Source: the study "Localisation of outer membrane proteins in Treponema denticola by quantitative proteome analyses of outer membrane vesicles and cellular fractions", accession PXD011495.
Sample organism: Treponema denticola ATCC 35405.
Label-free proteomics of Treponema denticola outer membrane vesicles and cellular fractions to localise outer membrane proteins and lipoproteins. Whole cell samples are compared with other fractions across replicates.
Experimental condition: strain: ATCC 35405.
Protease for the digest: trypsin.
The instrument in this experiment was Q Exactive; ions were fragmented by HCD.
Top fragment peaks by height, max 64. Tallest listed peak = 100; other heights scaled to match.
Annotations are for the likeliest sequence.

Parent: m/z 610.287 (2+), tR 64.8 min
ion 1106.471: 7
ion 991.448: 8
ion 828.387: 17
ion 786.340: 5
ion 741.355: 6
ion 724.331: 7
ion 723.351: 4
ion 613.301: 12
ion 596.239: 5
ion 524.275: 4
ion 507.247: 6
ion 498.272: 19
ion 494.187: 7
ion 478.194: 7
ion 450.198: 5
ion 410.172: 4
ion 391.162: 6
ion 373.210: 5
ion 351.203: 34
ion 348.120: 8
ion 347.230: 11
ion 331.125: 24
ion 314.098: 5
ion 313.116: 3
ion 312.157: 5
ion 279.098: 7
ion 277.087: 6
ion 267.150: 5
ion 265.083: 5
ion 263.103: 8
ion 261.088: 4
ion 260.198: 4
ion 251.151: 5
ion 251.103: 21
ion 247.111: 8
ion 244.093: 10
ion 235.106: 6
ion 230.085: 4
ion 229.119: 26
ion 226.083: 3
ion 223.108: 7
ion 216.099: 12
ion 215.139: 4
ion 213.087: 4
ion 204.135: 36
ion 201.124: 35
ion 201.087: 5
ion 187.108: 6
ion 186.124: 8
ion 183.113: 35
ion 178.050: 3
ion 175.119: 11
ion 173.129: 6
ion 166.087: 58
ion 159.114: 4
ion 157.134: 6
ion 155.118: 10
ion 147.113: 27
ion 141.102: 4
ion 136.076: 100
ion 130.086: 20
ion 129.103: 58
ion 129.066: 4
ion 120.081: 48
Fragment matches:
y1 +K	147.11
y2 +G	204.14
y3 +F	351.20
y4 +F	498.27
y5 +D	613.30
y6 +Q	741.36
y7 +S	828.39
y8 +Y	991.45
y9 +D	1106.47
b2 +ID	229.12
y1-H2O	129.10
y1-NH3	130.09
y2-H2O	186.12
y2-NH3	187.11
y6-H2O	723.35
y6-NH3	724.33
a2	201.12
SQ internal	216.10
YS-CO internal	223.11
DF-CO internal	235.11
QD internal	244.09
YS internal	251.10
DF internal	263.10
DY internal	279.10
SQD-H2O internal	313.12
SQD internal	331.13
QDF internal	391.16
DFF internal	410.17
SQDF internal	478.19
DYSQ internal	494.19
imm(F)	120.08
imm(Y)	136.08
Best match: IDYSQDFFGK (99%)
Monoisotopic mass: 1218.5557 Da | Bonds covered: 9 of 9 | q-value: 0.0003 | Protein match: Asparagine--tRNA ligase (asnS, Q73P19) | Position in protein: 202-211 | Order not fixed by the main ion series: none